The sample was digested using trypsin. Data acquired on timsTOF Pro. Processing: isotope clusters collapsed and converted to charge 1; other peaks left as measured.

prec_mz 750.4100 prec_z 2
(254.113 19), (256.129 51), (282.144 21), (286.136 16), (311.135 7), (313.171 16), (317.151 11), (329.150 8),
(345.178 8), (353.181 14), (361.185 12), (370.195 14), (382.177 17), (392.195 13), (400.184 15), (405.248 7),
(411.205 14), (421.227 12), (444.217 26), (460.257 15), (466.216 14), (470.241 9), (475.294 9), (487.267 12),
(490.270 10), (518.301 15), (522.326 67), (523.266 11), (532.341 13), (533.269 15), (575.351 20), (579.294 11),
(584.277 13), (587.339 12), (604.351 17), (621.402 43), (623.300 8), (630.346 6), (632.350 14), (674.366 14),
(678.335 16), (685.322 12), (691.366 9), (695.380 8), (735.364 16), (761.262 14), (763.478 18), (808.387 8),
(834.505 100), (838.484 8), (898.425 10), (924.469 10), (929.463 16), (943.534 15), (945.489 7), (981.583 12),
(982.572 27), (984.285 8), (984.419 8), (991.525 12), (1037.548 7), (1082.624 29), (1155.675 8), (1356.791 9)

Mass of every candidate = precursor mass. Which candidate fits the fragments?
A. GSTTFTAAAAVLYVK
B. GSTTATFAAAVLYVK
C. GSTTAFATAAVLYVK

B, sequence GSTTATFAAAVLYVK. Matched b and y ions: 5 for A, 7 for B and 5 for C.

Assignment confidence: 0.99
Fragment ions: 329.150 -> b4-H2O | 400.184 -> b5-H2O | 475.294 -> int VLYV | 522.326 -> y4 | 621.402 -> y5 | 763.478 -> y7 | 808.387 -> b9 | 834.505 -> y8 | 981.583 -> y9 | 1082.624 -> y10